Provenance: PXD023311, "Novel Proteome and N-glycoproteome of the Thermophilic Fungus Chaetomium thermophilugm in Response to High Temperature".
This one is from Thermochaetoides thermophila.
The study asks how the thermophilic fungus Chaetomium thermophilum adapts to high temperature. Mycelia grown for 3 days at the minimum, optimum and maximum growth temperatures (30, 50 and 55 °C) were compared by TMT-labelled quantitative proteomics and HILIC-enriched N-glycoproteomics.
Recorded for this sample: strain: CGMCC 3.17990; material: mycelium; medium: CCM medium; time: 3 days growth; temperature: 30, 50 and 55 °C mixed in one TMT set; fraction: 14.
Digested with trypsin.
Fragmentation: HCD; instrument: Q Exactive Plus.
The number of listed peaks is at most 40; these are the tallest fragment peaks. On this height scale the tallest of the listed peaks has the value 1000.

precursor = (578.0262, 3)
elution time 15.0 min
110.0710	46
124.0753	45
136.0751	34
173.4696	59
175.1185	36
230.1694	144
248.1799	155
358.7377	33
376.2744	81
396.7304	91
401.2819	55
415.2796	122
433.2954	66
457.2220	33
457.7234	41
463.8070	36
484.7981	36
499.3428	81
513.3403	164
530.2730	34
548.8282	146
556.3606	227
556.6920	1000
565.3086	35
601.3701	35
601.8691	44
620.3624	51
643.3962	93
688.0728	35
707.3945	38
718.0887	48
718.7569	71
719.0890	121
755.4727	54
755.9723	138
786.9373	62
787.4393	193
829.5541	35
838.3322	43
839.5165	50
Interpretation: (tmt)-EK(tmt)LPVSPM(ox)K(tmt) 90%
Modifications: a TMT 6/10/11-plex tag on the N-terminus, a TMT 6/10/11-plex tag on K2, oxidation on M8 and a TMT 6/10/11-plex tag on K9 | Molecular formula: C70[13C]12H141N14[15N]3O20S | Share of listed intensity explained: 53% | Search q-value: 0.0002
Peak identities: 376.2744 y1; 620.3624 y3; 707.3945 y4; 358.7377 b2 2+; 829.5541 b3; 415.2796 b3 2+; 463.8070 b4 2+; 513.3403 b5 2+; 556.3606 y3-CH4SO; 643.3962 y4-CH4SO; 839.5165 y6-CH4SO; 556.6920 precursor-CH4SO 3+; 230.1694 whole tag